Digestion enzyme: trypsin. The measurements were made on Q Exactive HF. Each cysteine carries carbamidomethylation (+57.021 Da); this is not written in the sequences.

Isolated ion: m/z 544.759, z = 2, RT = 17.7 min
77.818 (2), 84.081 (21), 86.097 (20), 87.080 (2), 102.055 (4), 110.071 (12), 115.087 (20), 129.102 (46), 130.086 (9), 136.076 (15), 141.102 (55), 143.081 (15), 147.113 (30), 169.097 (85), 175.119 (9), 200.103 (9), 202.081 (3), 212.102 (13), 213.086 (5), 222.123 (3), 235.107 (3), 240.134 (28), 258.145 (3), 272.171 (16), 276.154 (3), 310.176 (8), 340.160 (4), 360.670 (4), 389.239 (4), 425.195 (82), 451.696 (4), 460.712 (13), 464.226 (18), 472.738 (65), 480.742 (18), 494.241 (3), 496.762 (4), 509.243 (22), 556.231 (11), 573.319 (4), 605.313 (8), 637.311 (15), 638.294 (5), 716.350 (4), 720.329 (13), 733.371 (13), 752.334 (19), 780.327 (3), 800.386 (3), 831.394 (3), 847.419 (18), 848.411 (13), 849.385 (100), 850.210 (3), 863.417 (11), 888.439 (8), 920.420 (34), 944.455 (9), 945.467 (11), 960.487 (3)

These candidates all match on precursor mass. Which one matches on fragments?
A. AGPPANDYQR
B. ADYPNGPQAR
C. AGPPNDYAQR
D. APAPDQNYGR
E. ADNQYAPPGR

Answer: D
Ion types: b and y; matched: 3 for A, 2 for B, 3 for C, 10 for D and 2 for E.

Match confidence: 0.99
Ions assigned: 175.12 y1; 509.24 y4; 637.31 y5; 752.33 y6; 849.39 y7; 425.20 y7++; 920.42 y8; 460.71 y8++; 169.10 b2; 240.13 b3; 222.12 b3-H2O; 141.10 a2; 213.09 PD internal; 136.08 imm(Y)
Probable co-eluting peptide: AAPNQTDIEK, 2+, precursor 543.78. Ions: 143.08 b2; 147.11 y1; 276.15 y2; 389.24 y3; 605.31 y5; 733.37 y6; 847.42 y7